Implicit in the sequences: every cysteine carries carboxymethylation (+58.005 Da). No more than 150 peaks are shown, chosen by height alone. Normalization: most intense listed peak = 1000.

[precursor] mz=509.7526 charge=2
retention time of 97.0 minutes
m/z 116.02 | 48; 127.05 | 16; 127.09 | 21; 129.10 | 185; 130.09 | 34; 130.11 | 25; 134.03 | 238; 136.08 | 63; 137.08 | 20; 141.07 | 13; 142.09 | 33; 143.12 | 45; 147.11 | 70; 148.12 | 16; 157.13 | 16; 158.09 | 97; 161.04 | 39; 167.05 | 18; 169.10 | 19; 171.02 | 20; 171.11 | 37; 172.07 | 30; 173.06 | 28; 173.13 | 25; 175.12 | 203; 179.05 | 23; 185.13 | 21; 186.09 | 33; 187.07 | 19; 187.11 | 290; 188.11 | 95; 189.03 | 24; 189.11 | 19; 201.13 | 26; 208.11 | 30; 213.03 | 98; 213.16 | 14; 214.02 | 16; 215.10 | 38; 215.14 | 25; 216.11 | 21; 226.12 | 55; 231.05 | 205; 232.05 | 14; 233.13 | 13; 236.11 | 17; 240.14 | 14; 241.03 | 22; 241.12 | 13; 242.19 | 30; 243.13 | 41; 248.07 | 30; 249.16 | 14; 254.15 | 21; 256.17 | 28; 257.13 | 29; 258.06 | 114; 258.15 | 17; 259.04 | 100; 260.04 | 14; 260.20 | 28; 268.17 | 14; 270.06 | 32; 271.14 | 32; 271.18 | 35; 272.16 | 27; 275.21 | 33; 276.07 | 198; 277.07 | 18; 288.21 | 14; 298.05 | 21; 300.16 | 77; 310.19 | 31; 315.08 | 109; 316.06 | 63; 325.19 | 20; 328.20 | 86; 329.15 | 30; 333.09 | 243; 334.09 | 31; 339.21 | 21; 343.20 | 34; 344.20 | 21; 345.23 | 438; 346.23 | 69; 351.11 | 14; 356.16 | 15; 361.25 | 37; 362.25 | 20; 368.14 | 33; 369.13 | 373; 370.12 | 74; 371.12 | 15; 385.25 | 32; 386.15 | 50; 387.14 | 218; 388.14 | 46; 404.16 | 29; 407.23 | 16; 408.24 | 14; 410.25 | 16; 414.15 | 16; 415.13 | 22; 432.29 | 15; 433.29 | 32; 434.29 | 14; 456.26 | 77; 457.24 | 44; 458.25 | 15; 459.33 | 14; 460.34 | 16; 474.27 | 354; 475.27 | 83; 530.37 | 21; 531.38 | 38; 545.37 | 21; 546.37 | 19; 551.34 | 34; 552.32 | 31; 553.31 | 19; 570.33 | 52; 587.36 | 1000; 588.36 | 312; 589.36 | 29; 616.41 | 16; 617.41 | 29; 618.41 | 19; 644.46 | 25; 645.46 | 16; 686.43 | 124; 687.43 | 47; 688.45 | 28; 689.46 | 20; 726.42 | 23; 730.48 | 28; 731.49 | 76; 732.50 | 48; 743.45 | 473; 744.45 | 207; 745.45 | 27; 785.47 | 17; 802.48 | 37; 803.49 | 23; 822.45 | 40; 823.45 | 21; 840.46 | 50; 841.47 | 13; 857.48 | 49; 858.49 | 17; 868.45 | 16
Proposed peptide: CNGVLEGIR (very high)
Chemical formula: C41H71N13O15S | Monoisotopic mass: 1017.4913 Da | Precursor error: -0.7 ppm | Observed mass: 1017.491 Da
Assignments: 175.12: y(1); 288.21: y(2); 345.23: y(3); 474.27: y(4); 587.36: y(5); 686.43: y(6); 743.45: y(7); 857.48: y(8); 276.07: b(2); 333.09: b(3); 158.09: y(1)-NH3; 271.18: y(2)-NH3; 328.20: y(3)-NH3; 456.26: y(4)-H2O; 457.24: y(4)-NH3; 570.33: y(5)-NH3; 726.42: y(7)-NH3; 840.46: y(8)-NH3; 258.06: b(2)-H2O; 259.04: b(2)-NH3; 315.08: b(3)-H2O; 316.06: b(3)-NH3; 414.15: b(4)-H2O; 415.13: b(4)-NH3; 134.03: a(1); 248.07: a(2); 143.12: internal-GI-CO; 171.11: internal-GI; 172.07: internal-NG; 187.07: internal-EG; 213.16: internal-VL; 215.14: internal-LE-CO; 243.13: internal-LE; 271.14: internal-NGV; 300.16: internal-LEG; 260.04: b(2)-NH3 13C; 277.07: b(2) 13C; 334.09: b(3) 13C; 346.23: y(3) 13C; 458.25: y(4)-NH3 13C; 475.27: y(4) 13C; 588.36: y(5) 13C; 589.36: y(5) 13C2; 687.43: y(6) 13C; 744.45: y(7) 13C; 745.45: y(7) 13C2; 858.49: y(8) 13C

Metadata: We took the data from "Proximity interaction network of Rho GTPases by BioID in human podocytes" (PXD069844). Sample source (organism): Homo sapiens. Experimental condition: material: immortalized podocytes, streptavidin pulldown; treatment: BioID bait Cdc42; genotype: nucleotide-free mutant. Digestion of the proteins employed trypsin. Spectra from Orbitrap Fusion.